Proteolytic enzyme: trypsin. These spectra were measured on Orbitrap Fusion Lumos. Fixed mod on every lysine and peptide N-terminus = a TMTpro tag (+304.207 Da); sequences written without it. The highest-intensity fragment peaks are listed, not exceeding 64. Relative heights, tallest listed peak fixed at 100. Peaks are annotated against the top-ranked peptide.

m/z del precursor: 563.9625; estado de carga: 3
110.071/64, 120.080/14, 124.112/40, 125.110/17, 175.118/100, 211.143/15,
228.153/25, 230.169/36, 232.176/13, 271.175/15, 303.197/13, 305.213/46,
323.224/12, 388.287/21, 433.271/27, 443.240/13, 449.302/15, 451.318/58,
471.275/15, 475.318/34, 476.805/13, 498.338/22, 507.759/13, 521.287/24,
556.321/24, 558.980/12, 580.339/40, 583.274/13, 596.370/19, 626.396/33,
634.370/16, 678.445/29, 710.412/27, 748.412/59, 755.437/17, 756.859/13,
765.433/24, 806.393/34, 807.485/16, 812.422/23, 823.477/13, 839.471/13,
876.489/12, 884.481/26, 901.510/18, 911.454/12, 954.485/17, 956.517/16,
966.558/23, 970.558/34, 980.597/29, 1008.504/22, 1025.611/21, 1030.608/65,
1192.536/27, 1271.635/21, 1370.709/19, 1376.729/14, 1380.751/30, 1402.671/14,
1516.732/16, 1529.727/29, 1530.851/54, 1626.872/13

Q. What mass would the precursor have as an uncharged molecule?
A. The expression (m/z − 1.00728) × 3 evaluates to 1688.866 Da.

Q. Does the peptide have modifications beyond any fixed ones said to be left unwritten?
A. None to report.

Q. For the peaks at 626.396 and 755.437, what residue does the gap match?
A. Peak-to-peak difference 129.041; matches glutamate (E), residue mass 129.043.

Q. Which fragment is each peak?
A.
175.118 → y1
271.175 → y2-17
305.213 → intact tag
498.338 → y4
626.396 → y6
755.437 → y7
806.393 → b4
884.481 → y8
1192.536 → b8
1402.671 → b10

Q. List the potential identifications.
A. DRDDEEGAPLLR
Estimated confidence: near certain, 99%

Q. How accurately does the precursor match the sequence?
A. The m/z calculates to 563.9624, so the error is +0.1 ppm.

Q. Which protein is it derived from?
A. H(+)/Cl(-) exchange transporter 7 (Clcn7, O70496), residues 14 to 25.

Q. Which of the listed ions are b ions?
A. b4, b8 and b10.